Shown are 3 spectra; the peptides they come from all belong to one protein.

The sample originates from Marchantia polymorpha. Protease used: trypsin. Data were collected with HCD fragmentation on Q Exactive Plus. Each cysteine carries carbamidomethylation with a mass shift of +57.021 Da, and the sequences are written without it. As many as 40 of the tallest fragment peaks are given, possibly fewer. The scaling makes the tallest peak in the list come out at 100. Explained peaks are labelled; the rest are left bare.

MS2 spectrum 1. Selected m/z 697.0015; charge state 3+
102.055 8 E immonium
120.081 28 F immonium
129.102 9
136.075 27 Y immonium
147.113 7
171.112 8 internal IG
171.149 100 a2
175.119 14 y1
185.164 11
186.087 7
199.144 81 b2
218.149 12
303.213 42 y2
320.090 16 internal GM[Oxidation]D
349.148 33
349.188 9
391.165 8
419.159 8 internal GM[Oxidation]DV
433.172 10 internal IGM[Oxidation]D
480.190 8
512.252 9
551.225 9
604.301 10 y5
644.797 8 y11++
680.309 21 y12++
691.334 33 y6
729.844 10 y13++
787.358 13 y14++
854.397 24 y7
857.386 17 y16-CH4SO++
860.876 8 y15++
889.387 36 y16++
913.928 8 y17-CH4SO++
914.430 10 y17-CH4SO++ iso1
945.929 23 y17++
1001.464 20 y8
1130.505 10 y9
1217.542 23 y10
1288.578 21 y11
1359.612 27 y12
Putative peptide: VVIGM[Oxidation]DVAASEFYSADDKR (99%)

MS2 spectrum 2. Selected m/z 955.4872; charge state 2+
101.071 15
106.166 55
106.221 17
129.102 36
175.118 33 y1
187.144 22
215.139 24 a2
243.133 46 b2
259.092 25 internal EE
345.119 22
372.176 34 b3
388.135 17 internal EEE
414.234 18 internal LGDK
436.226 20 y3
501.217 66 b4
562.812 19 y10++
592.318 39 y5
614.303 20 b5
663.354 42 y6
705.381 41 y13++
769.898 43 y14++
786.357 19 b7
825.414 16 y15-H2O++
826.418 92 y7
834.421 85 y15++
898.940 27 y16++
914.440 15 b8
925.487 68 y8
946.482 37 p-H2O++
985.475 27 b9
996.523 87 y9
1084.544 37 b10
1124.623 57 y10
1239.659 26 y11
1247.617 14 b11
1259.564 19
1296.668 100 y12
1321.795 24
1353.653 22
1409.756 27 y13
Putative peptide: IEEELGDKAVYAGVNFR (99%)

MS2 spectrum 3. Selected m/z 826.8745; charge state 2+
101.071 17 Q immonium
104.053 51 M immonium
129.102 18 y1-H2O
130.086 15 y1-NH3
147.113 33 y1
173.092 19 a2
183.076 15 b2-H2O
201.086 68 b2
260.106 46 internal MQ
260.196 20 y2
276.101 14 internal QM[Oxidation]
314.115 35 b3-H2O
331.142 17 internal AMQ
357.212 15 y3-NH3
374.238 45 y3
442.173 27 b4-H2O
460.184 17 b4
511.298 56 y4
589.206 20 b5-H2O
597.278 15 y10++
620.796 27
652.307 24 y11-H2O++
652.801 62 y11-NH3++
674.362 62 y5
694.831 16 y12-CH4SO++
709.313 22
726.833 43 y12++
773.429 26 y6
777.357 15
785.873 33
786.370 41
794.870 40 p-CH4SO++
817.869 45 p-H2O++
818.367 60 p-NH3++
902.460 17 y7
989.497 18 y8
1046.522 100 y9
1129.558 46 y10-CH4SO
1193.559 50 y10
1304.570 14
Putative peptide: EAMQM[Oxidation]GSEVYHNLK (99%)

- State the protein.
  phosphopyruvate hydratase (AXG93_1783s1050, A0A176VF03).

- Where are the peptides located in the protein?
  EAMQMGSEVYHNLK (364-377), VVIGMDVAASEFYSADDKR (424-442), IEEELGDKAVYAGVNFR (602-618).

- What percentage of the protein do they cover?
  50 of 624 residues covered (8%).